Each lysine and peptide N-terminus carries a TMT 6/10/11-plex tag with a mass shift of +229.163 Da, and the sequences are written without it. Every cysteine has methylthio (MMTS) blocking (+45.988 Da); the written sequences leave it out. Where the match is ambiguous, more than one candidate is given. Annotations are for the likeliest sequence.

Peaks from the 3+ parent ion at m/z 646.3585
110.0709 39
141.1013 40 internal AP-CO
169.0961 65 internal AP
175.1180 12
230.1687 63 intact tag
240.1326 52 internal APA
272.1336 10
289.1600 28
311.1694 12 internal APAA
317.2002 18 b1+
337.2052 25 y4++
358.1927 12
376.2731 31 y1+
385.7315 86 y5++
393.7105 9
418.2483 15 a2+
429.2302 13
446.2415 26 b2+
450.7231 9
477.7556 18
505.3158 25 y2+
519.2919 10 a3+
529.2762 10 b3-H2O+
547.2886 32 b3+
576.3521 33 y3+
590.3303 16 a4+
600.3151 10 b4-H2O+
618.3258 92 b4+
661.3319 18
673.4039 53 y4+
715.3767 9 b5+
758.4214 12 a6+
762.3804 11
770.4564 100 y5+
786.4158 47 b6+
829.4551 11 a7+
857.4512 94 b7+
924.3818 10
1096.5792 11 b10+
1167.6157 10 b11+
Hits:
- SETAPAAPAAAPPAEK (0.99)
Monoisotopic mass: 1936.0671 Da
Explained intensity: 84%
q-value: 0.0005
From protein: H1.2 linker histone, cluster member (H1f2, A0A0G2K654)
Position in protein: 2-17
Precursor neutral mass: 1936.054 Da

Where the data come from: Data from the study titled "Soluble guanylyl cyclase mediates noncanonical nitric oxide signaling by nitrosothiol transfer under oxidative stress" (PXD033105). Organisms in this study: Mus musculus and Rattus norvegicus. Digestion enzyme: trypsin. Data acquired on Q Exactive HF.